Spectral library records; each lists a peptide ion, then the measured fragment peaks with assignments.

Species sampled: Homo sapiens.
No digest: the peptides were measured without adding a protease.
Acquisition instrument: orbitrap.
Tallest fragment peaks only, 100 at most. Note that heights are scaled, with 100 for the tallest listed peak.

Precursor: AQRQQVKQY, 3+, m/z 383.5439
84.043 (I=35) [immonium Q-NH3]
84.081 (I=46) [immonium K-NH3]
89.071 (I=22)
91.055 (I=3)
101.071 (I=36) [immonium Q]
112.087 (I=2) [immonium R-NH3]
119.049 (I=3)
120.081 (I=7)
123.043 (I=3)
129.102 (I=100)
130.049 (I=3)
136.076 (I=94) [immonium Y]
147.076 (I=4)
157.108 (I=3)
165.055 (I=29)
178.605 (I=4) [b3 2+]
182.081 (I=33) [y1]
183.075 (I=12) [b2-NH3]
195.113 (I=13)
200.102 (I=12) [b2]
205.096 (I=4)
218.826 (I=2)
218.851 (I=8)
222.124 (I=4)
228.171 (I=6)
228.635 (I=3)
240.136 (I=3)
242.634 (I=9) [b4 2+]
247.107 (I=12)
251.147 (I=13)
268.138 (I=10)
285.167 (I=17)
292.129 (I=29) [y2-H2O]
293.112 (I=26) [y2-NH3]
300.163 (I=4)
306.665 (I=4) [b5 2+]
310.138 (I=13) [y2]
328.207 (I=10) [a3]
335.181 (I=10)
350.852 (I=3)
351.512 (I=2)
356.200 (I=23) [b3]
356.858 (I=5)
366.521 (I=2)
373.230 (I=8)
385.228 (I=9)
396.198 (I=4)
403.199 (I=5)
413.224 (I=12) [internal-QRQ]
423.230 (I=2)
438.232 (I=13) [y3]
439.748 (I=4)
443.751 (I=4)
444.239 (I=3)
448.758 (I=4)
449.248 (I=10)
450.228 (I=4)
452.262 (I=5)
458.240 (I=3)
467.248 (I=6)
501.282 (I=3)
505.239 (I=3)
507.778 (I=5)
508.268 (I=5)
512.292 (I=5) [internal-RQQV]
524.255 (I=3)
537.294 (I=5) [y4]
539.290 (I=5) [y8 2+]
541.280 (I=11) [internal-QRQQ]
552.277 (I=12)
578.297 (I=3)
584.322 (I=3) [a5]
595.316 (I=11)
606.294 (I=3)
612.325 (I=15) [b5]
623.332 (I=16)
635.695 (I=3)
640.376 (I=29)
657.370 (I=4)
667.294 (I=16)
683.388 (I=6) [a6]
694.372 (I=3) [b6-NH3]
711.384 (I=14) [b6]
717.375 (I=3)
728.416 (I=6)
750.432 (I=10)
751.414 (I=15)
752.430 (I=3)
768.452 (I=17)
839.473 (I=6) [b7]
861.465 (I=18)
879.483 (I=30)
882.957 (I=3)
932.499 (I=30) [y7-NH3]
949.523 (I=34) [y7]
967.535 (I=42) [b8]
1026.499 (I=10)
1043.523 (I=32)
1060.551 (I=27) [y8-NH3]
1148.611 (I=69) [p]
Assignment confidence: 99%

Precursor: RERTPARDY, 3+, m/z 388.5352
84.081 (I=3)
86.097 (I=1)
110.071 (I=3)
112.087 (I=2) [immonium R-NH3]
136.075 (I=6) [immonium Y]
182.080 (I=1) [y1]
209.071 (I=4)
221.630 (I=4) [b3 2+]
228.632 (I=3)
257.196 (I=2)
258.156 (I=4) [a2]
286.150 (I=2) [b2]
289.835 (I=2)
311.152 (I=2) [y5 2+]
314.499 (I=3)
356.199 (I=1) [b6 2+]
370.148 (I=2)
425.225 (I=3) [b3-NH3]
458.234 (I=3)
471.245 (I=3)
504.248 (I=1) [y8 2+]
524.244 (I=4) [y4]
607.354 (I=3)
621.296 (I=10) [y5]
885.499 (I=10)
956.501 (I=17)
965.486 (I=7) [b8-NH3]
982.515 (I=21) [b8]
983.496 (I=2)
987.417 (I=4)
1000.526 (I=100)
1104.537 (I=6)
1119.560 (I=11)
1145.579 (I=7)
1146.568 (I=4)
1163.588 (I=78) [p]
Assignment confidence: 99%

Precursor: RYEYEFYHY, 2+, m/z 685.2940
101.070 (I=3)
102.055 (I=1) [immonium E]
110.072 (I=100) [immonium H]
120.057 (I=1)
120.081 (I=15) [immonium F]
129.102 (I=9)
132.102 (I=1)
136.076 (I=41) [immonium Y]
138.066 (I=2)
145.097 (I=2)
156.077 (I=6)
165.054 (I=3)
171.112 (I=3)
181.096 (I=1)
182.082 (I=6) [y1]
187.144 (I=1)
216.098 (I=1)
239.095 (I=1)
257.123 (I=2)
273.134 (I=5)
285.227 (I=5)
295.167 (I=2)
301.129 (I=15) [y2-H2O]
319.140 (I=32) [y2]
343.164 (I=2)
355.073 (I=1)
359.028 (I=9)
360.187 (I=2)
429.084 (I=2)
449.213 (I=4) [b3]
471.219 (I=2)
482.205 (I=2) [y3]
556.415 (I=1)
572.278 (I=1)
580.760 (I=2)
586.246 (I=2) [b8-NH3 2+]
600.271 (I=6)
612.275 (I=3) [b4]
628.337 (I=5)
663.365 (I=1)
675.882 (I=1)
676.778 (I=1) [p-NH3 2+]
688.378 (I=1)
711.130 (I=4)
713.324 (I=3) [a5]
724.296 (I=2) [b5-NH3]
741.320 (I=31) [b5]
859.165 (I=5)
860.396 (I=12) [a6]
871.368 (I=2) [b6-NH3]
888.390 (I=51) [b6]
1006.422 (I=4)
1007.442 (I=2)
1023.456 (I=77) [a7]
1034.422 (I=3) [b7-NH3]
1051.450 (I=96) [b7]
1188.515 (I=12) [b8]
1206.522 (I=12)
Assignment confidence: 99%

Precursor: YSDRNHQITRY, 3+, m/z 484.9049
101.071 (I=5) [immonium Q]
110.071 (I=9) [immonium H]
119.049 (I=5)
129.102 (I=5)
136.076 (I=84) [immonium Y]
165.054 (I=1)
178.086 (I=3)
182.081 (I=2) [y1]
197.128 (I=1)
214.155 (I=1)
216.097 (I=1)
219.475 (I=3)
223.108 (I=7) [a2]
228.112 (I=3)
241.128 (I=3)
251.101 (I=2) [b2]
276.167 (I=1)
321.155 (I=3) [y2-NH3]
338.180 (I=3) [y2]
364.165 (I=2)
378.162 (I=2) [b6-H2O 2+]
378.656 (I=2) [b6-NH3 2+]
387.171 (I=8) [b6 2+]
389.248 (I=4)
391.700 (I=1)
408.210 (I=1) [internal-RNH]
439.229 (I=17) [y3]
442.686 (I=2) [b7-NH3 2+]
462.759 (I=1)
476.232 (I=1)
482.270 (I=1)
490.238 (I=1)
517.305 (I=4)
522.230 (I=2) [b4]
535.778 (I=2) [y8-NH3 2+]
539.258 (I=1)
552.313 (I=36) [y4]
554.785 (I=2)
555.276 (I=4)
582.277 (I=2)
606.281 (I=2)
608.275 (I=1) [a5]
610.273 (I=2)
615.796 (I=1)
623.310 (I=2)
636.273 (I=8) [b5]
650.311 (I=1)
662.361 (I=9) [y5-H2O]
663.343 (I=5) [y5-NH3]
680.371 (I=24) [y5]
728.309 (I=5)
738.324 (I=1)
745.332 (I=37) [a6]
753.373 (I=2)
756.306 (I=8) [b6-NH3]
773.333 (I=19) [b6]
790.359 (I=12)
817.434 (I=1) [y6]
901.390 (I=11) [b7]
1039.528 (I=3)
1087.574 (I=13) [y8]
1126.571 (I=21)
1185.560 (I=8)
1202.599 (I=20) [y9]
1254.585 (I=7) [b10-NH3]
1255.588 (I=11) [b10-NH3 iso1]
1272.603 (I=45) [y10-NH3]
1289.633 (I=100) [y10]
1417.637 (I=9)
1435.674 (I=20)
1452.695 (I=38) [p]
Assignment confidence: 99%